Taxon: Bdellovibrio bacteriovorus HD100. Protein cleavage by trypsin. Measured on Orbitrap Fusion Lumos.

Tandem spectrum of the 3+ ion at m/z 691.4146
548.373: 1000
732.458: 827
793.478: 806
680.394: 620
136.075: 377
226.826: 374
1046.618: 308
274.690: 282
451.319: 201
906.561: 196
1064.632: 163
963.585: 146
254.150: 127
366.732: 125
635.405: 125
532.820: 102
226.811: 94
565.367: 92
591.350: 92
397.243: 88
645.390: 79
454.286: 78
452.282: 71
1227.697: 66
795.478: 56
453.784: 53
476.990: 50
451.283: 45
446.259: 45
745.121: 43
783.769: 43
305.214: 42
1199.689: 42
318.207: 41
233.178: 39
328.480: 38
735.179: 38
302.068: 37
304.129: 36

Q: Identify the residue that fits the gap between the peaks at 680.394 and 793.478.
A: Spacing 113.084 -> leucine or isoleucine (L/I), residue mass 113.084.

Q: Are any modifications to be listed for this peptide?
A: Modified: yes (a TMTpro tag on the N-terminus and a TMTpro tag on K13).

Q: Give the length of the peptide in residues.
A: Residues: 13.

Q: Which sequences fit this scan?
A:
* [TMTpro]-FLDILGTYIPSPK[TMTpro], almost certain, 99%

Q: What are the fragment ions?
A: Y immonium = 136.08, y2++ = 274.69, tag ion = 305.21, y3++ = 318.21, y4++ = 366.73, y1 = 451.32, b1 = 452.28, y2 = 548.37, b2 = 565.37, y3 = 635.41, b3 = 680.39, y4 = 732.46, b4 = 793.48, b5 = 906.56, b6 = 963.59, b7-H2O = 1046.62, b7 = 1064.63, b8 = 1227.70